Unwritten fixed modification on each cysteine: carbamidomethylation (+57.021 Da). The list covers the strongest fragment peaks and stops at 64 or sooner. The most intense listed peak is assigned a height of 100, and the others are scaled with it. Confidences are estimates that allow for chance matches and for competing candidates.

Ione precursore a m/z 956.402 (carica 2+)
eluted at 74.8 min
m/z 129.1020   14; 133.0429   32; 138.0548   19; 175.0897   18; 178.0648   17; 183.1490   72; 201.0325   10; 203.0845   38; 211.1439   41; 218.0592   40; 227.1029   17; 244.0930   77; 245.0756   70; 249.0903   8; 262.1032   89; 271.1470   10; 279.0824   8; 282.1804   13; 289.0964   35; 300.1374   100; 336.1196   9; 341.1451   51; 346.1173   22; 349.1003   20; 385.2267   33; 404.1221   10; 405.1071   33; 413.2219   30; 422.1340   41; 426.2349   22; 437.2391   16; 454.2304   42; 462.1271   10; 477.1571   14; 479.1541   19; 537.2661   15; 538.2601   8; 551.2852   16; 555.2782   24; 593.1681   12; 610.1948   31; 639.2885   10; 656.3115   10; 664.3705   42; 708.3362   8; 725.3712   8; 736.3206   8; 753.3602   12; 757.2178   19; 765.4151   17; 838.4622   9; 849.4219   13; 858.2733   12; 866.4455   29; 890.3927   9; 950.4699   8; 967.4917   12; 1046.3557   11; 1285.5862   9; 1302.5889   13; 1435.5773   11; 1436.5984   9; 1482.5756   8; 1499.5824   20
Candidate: MAPLPENITSTM[+15.9949]MGCQD (0.99)
Chemical formula: C76H126N20O29S4 | Calculated mass: 1910.7882 Da | Matched intensity: 84%
Ions assigned: 262.1032 y2 +QD, 422.1340 y3 +C, 479.1541 y4 +G, 610.1948 y5 +M, 858.2733 y7 +TM[+15.9949], 1046.3557 y9 +TS, 1499.5824 y13, 203.0845 b2 +MA, 300.1374 b3 +P, 413.2219 b4 +L, 753.3602 b7 +PEN, 866.4455 b8 +I, 967.4917 b9 +T, 244.0930 y2-H2O, 245.0756 y2-NH3, 404.1221 y3-H2O, 405.1071 y3-NH3, 462.1271 y4-NH3, 593.1681 y5-NH3, 1435.5773 y13-CH4SO, 849.4219 b8-NH3, 950.4699 b9-NH3, 1285.5862 b12-NH3, 175.0897 a2, 385.2267 a4, 183.1490 PL-CO internal, 211.1439 PL internal, 218.0592 GC internal, 227.1029 PE internal, 249.0903 TM[+15.9949] internal, 279.0824 M[+15.9949]M internal, 282.1804 APL internal, 289.0964 CQ internal, 336.1196 STM[+15.9949] internal, 341.1451 PEN internal, 346.1173 GCQ internal, 349.1003 MGC internal, 437.2391 PLPE internal, 454.2304 LPEN internal, 477.1571 MGCQ internal, 551.2852 PLPEN internal, 555.2782 PENIT internal, 664.3705 PLPENI internal, 133.0429 imm. C(cam)

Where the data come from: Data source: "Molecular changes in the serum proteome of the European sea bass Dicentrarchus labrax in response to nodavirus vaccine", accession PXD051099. The sample was taken from Dicentrarchus labrax. Sample details: material: blood serum. Digest: trypsin. Mass spectrometer used: Orbitrap Exploris 480.